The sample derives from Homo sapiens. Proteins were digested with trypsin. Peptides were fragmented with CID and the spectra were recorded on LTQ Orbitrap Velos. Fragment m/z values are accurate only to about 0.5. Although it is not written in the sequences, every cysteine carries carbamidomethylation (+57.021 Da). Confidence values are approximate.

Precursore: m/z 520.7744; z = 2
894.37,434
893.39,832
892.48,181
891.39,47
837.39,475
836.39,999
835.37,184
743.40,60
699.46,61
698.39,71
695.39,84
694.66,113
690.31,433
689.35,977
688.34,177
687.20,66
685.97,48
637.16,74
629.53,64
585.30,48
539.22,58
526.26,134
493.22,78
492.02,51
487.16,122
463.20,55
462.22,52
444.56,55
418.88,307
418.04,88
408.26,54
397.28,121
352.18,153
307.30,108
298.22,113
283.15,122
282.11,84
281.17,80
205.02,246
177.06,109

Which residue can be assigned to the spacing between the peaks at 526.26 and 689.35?
Gap: 163.09 | Match: tyrosine (Y) | Residue mass: 163.06

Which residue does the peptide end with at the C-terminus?
The residue is lysine (K).

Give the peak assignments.
  177.06 a2
  205.02 b2
  281.17 y2-NH3
  298.22 y2
  352.18 b3
  397.28 y3
  418.88 y6++
  487.16 a4
  526.26 y4
  689.35 y5
  690.31 y5 isotope
  743.40 b6
  836.39 y6
  837.39 y6 isotope
  893.39 y7
  894.37 y7 isotope

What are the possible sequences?
- FGFYEVFK[+4.0251] - 0.99